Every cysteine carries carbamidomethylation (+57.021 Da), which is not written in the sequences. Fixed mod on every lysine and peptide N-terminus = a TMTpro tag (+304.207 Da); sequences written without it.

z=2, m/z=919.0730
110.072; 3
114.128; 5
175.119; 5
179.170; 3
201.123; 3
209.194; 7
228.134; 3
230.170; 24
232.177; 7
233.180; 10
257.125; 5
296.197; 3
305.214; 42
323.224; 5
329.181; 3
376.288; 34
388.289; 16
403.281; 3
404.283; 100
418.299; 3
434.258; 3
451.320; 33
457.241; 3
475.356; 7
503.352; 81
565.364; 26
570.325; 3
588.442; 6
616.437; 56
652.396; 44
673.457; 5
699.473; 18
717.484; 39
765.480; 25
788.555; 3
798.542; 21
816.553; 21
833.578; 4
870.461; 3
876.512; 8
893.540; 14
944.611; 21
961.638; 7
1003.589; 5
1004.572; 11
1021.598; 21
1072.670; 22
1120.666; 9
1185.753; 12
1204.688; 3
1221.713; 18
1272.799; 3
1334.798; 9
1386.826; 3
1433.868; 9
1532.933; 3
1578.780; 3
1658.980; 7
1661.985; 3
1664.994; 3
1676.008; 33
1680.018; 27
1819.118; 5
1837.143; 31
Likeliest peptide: VVITVQQLSNK, probability 0.99
Molecular formula: C70[13C]14H147N17[15N]4O23
Calculated mass: 1836.1330 Da
Precursor error: -0.8 ppm
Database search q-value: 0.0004
Source protein: Rab GTPase-activating protein 1-like (RABGAP1L, Q5R372)
Protein positions: 313-323
Neutral mass: 1836.131 Da
Order taken from the database: none
Identified fragments:
451.320: y1
565.364: y2
652.396: y3
765.480: y4
893.540: y5
1021.598: y6
1120.666: y7
1221.713: y8
1334.798: y9
1433.868: y10
404.283: b1
503.352: b2
616.437: b3
717.484: b4
816.553: b5
944.611: b6
1072.670: b7
1185.753: b8
1386.826: b10
876.512: y5-NH3
1003.589: y6-H2O
1004.572: y6-NH3
1204.688: y8-NH3
699.473: b4-H2O
798.542: b5-H2O
376.288: a1
475.356: a2
588.442: a3
788.555: a5
1837.143: precursor
201.123: int TV
228.134: int VQ
257.125: int QQ
329.181: int TVQ
457.241: int TVQQ
305.214: tag ion

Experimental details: Biological source: Homo sapiens. Protease for the digest: trypsin. Spectra from Q Exactive HF-X. Processing: isotope clusters collapsed and converted to charge 1; other peaks left as measured.